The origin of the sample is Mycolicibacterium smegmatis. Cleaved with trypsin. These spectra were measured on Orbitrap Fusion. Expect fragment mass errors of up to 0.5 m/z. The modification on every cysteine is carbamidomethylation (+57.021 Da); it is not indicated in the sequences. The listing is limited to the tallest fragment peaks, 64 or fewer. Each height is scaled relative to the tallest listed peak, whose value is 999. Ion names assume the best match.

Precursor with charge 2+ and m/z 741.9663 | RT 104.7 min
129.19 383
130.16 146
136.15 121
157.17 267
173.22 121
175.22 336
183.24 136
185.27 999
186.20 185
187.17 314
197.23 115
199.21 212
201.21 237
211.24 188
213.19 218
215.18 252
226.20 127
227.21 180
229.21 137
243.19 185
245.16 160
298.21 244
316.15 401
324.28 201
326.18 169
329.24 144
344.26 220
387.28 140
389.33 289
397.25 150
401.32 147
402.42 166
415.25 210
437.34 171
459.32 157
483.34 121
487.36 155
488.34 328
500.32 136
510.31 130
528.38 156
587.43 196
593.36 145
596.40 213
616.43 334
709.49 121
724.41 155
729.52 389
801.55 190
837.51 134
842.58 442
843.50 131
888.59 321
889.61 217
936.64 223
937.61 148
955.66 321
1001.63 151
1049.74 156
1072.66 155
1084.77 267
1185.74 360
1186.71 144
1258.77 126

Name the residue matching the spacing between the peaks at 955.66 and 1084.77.
Gap 129.11: glutamate (E), residue mass 129.04.

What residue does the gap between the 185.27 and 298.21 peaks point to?
Peak-to-peak difference 112.94; matches leucine or isoleucine (L/I), residue mass 113.08.

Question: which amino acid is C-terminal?
Arginine, symbol R.

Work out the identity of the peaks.
- 157.17: a2 or y1-H2O
- 175.22: y1
- 185.27: b2
- 298.21: b3
- 487.36: y4
- 500.32: a5
- 510.31: b5-H2O
- 528.38: b5
- 593.36: y10²⁺
- 616.43: y5
- 729.52: y6
- 842.58: y7
- 843.50: y7 iso1
- 955.66: y8
- 1049.74: b10-H2O
- 1084.77: y9
- 1185.74: y10
- 1186.71: y10 iso1

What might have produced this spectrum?
LAITELLIEALKR (prob. 99%)

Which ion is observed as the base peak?
The ion b2 accounts for m/z 185.27: the first 2 residues (LA), charge 1+.

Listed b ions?
b2, b3 and b5.